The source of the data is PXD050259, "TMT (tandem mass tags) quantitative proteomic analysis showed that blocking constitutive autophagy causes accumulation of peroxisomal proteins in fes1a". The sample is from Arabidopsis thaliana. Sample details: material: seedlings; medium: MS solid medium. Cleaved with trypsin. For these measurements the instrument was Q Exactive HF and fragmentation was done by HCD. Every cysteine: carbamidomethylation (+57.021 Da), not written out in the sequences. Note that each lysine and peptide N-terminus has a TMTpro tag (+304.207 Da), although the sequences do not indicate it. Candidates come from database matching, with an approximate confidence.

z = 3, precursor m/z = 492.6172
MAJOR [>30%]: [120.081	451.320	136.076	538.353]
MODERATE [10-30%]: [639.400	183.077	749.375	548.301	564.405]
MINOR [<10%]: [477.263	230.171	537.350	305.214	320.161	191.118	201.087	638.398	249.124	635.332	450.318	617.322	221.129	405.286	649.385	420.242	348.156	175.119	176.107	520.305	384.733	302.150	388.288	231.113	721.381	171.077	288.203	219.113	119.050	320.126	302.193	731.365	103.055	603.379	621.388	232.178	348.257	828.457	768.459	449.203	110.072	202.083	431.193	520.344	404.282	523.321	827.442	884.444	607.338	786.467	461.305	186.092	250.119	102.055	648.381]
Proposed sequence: DGASNYLK
Estimated confidence: 0.99
Mods: only the fixed ones
Precursor error: +1.4 ppm
Backbone bonds with an ion: 7 of 7
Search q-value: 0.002
Fragment matches: Imm-Y at 136.076 | intact tag at 305.214 | b1 at 420.242 | y1 at 451.320 | b2 at 477.263 | a3 at 520.305 | b3 at 548.301 | y2 at 564.405 | a4 at 607.338 | b4-H2O at 617.322 | b4 at 635.332 | a5 at 721.381 | b5-H2O at 731.365 | b5 at 749.375